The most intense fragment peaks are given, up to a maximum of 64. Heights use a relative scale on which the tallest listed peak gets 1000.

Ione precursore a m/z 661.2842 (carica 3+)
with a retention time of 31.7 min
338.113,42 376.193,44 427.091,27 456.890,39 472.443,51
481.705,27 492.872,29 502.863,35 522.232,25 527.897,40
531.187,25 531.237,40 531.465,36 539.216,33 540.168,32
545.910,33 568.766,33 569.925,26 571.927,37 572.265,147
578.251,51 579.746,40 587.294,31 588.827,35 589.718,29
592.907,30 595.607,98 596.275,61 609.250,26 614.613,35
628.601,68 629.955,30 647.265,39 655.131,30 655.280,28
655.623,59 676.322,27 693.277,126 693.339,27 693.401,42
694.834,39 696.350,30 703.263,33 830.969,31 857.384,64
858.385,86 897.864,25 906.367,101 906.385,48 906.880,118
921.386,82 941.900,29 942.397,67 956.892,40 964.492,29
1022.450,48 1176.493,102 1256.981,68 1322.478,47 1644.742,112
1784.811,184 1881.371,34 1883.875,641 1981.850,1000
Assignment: VAS(+79.97)GSDLHLTDIDSDSNR
ID confidence: moderate, 75%
Other contenders: VASGS(+79.97)DLHLTDIDSDSNR (very weak, 20%)
Positional isomers that this scan does not fully resolve.
Species: Homo sapiens | Measured neutral mass: 1980.831 Da
Assignments under the best match:
338.113,42(b3+) 376.193,44(y3+) 427.091,27(none) 456.890,39(none) 472.443,51(none)
481.705,27(none) 492.872,29(none) 502.863,35(none) 522.232,25(b10-H2O++) 527.897,40(none)
531.187,25(none) 531.237,40(b10++) 531.465,36(none) 539.216,33(none) 540.168,32(none)
545.910,33(none) 568.766,33(none) 569.925,26(none) 571.927,37(none) 572.265,147(none)
578.251,51(y5+) 579.746,40(b11-H2O++) 587.294,31(none) 588.827,35(none) 589.718,29(none)
592.907,30(none) 595.607,98(none) 596.275,61(none) 609.250,26(none) 614.613,35(none)
628.601,68(none) 629.955,30(none) 647.265,39(none) 655.131,30(none) 655.280,28(parent-H2O+++)
655.623,59(parent-NH3+++) 676.322,27(none) 693.277,126(y6+) 693.339,27(y12++) 693.401,42(none)
694.834,39(none) 696.350,30(none) 703.263,33(none) 830.969,31(none) 857.384,64(y16-H3PO4++)
858.385,86(none) 897.864,25(y16-NH3++) 906.367,101(y16++) 906.385,48(none) 906.880,118(none)
921.386,82(y8+) 941.900,29(y17++) 942.397,67(b9-H2O+) 956.892,40(none) 964.492,29(none)
1022.450,48(y9+) 1176.493,102(b11+) 1256.981,68(none) 1322.478,47(none) 1644.742,112(y15+)
1784.811,184(y17-H3PO4+) 1881.371,34(none) 1883.875,641(none) 1981.850,1000(parent+)

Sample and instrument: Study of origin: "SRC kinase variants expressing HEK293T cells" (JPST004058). The biological material was derived from Homo sapiens. Recorded for this sample: strain: HEK293T; material: cell lysate; extract: TiO2 phosphopeptide enrichment. Enzymatic digestion was performed using trypsin.